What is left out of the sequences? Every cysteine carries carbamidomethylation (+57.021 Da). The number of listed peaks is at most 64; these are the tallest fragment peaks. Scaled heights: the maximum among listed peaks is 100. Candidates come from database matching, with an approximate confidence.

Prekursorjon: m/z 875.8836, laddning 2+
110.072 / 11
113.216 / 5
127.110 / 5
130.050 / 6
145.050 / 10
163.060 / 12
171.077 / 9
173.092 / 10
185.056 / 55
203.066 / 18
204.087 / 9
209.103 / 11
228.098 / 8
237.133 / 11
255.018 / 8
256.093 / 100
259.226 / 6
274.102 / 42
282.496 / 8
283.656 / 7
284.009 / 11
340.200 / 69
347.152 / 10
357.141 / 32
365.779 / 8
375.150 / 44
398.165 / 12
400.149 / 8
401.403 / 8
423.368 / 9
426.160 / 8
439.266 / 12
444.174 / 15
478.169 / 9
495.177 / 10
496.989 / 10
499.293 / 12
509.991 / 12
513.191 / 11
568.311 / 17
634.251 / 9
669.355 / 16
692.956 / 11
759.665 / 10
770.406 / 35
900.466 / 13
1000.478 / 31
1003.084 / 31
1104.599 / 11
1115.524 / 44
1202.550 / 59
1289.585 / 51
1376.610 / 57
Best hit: DSATSSSDTETTEVHAL
Reliability: near certain
Modifications: none; Cleavages seen: 12 of 16; Taxon: Homo sapiens; Order not fixed by the main ion series: D1-S2, T9-E10, H15-L17
Fragment assignments:
* 110.07 = imm(H)
* 173.09 = AT internal
* 185.06 = b2-18
* 203.07 = b2
* 209.10 = HA internal
* 237.13 = VH internal
* 256.09 = b3-18
* 274.10 = b3
* 340.20 = y3
* 357.14 = b4-18
* 375.15 = b4
* 439.27 = y4
* 444.17 = b5-18
* 568.31 = y5
* 669.36 = y6
* 770.41 = y7
* 1000.48 = y9
* 1115.52 = y10
* 1202.55 = y11
* 1289.59 = y12
* 1376.61 = y13

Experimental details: Sampled organism(s): Homo sapiens. Fragmented by HCD.